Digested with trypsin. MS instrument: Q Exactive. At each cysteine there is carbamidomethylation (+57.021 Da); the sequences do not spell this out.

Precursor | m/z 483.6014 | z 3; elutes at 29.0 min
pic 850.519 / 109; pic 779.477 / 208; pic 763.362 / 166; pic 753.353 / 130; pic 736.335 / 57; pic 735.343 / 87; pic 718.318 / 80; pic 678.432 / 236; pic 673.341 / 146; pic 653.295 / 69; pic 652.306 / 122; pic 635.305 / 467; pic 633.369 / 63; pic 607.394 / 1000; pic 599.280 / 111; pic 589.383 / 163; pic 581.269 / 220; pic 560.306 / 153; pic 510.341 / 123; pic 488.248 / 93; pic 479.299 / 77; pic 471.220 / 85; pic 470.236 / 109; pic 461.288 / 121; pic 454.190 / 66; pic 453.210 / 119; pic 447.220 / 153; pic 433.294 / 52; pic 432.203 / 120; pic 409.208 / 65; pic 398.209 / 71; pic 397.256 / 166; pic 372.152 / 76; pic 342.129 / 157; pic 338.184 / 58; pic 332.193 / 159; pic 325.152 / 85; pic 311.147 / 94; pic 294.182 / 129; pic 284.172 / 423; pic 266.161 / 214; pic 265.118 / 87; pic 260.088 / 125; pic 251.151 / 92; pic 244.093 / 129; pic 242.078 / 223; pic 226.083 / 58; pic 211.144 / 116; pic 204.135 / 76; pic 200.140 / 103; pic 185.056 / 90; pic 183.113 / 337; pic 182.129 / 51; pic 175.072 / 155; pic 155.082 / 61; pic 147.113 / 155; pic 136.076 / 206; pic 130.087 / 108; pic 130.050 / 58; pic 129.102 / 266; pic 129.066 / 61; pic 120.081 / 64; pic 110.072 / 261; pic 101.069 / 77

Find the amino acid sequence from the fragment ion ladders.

Taking the precursor at m/z 483.6014 with its charge of 3+, we get a neutral mass of 1447.782 Da.

Start at 19.018 (water plus a proton) and follow the y series from the C-terminus:
y1 147.113: +128.095 = K
y2 284.172: +137.059 = H
y3 397.256: +113.084 = L/I
y4 510.341: +113.085 = L/I
y5 607.394: +97.053 = P
y6 678.432: +71.038 = A
y7 779.477: +101.045 = T
y8 850.519: +71.042 = A
Going from the last y ion to the whole peptide (MH+): 598.27 = a stretch of undetermined residues

b ladder from the N-terminus, baseline proton = 1.007:
b? 471.220: +470.213 = a stretch of undetermined residues
b? 599.280: +128.060 = Q

Sequence with mass gaps: <470.213>QATAPLLHK. L = Leu or Ile.

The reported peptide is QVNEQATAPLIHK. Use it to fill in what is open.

- QVNE: calculated 470.213, observed 470.213
The whole peptide comes to 1447.778 Da, against 1447.782 measured.

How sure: 0.99
Fragment ions: y1 +K (147.113), y2 +H (284.172), y3 +I (397.256), y4 +L (510.341), y5 +P (607.394), y6 +A (678.432), y7 +T (779.477), y8 +A (850.519), b4 (471.220), b5 +Q (599.280), y1-H2O (129.102), y1-NH3 (130.087), y2-H2O (266.161), b3-NH3 (325.152), b4-H2O (453.210), b4-NH3 (454.190), b5-H2O (581.269), b6-H2O (652.306), b6-NH3 (653.295), b7-H2O (753.353), a2 (200.140), int. PL (211.144), int. NE-H2O (226.083), int. NE (244.093), int. IH (251.151), int. NEQ (372.152), int. PLIH (461.288), imm. H (110.072)
Looks chimeric with: DSGAPEDFK (2+), giving b3 (260.088), y2 (294.182), y3 (409.208), y5 (635.305), y7 (763.362)